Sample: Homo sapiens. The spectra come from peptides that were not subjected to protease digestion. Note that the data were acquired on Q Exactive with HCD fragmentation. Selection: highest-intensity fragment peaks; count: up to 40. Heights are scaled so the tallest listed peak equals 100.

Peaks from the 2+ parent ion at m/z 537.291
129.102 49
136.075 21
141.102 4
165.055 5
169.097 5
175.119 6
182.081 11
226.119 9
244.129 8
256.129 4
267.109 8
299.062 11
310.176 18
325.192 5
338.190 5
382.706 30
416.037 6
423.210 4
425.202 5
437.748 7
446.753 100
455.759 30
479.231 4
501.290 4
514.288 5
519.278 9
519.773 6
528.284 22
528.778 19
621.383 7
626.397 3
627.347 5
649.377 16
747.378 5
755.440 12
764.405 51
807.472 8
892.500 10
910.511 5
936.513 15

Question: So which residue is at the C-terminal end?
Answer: That is tyrosine (Y).

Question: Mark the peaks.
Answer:
y_1 +Y 182.081
y_2 +K 310.176
y_3 +D 425.202
y_6 +RII 807.472
y_7 +E 936.513
b_2 +HE 267.109
b_3 +R 423.210
b_5 +II 649.377
b_5^2 325.192
b_6 +D 764.405
b_6^2 382.706
b_7 +K 892.500
b_7^2 446.753
b_6-NH3 747.378
b_7-H2O^2 437.748
a_5 621.383
precursor-H2O^2 528.284
precursor-NH3^2 528.778
DK internal 244.129
imm(Y) 136.075

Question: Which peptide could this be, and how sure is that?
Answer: HERIIDKY, 99%

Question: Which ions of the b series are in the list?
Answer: b2, b3, b5, b6 and b7.

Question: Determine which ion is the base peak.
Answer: For m/z 446.753, the assignment is b_7^2: the first 7 residues (HERIIDK), charge 2+.

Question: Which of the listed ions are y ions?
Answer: y1, y2, y3, y6 and y7.

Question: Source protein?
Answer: Nucleolar complex protein 3 homolog (NOC3L, Q8WTT2), residues 127 to 134.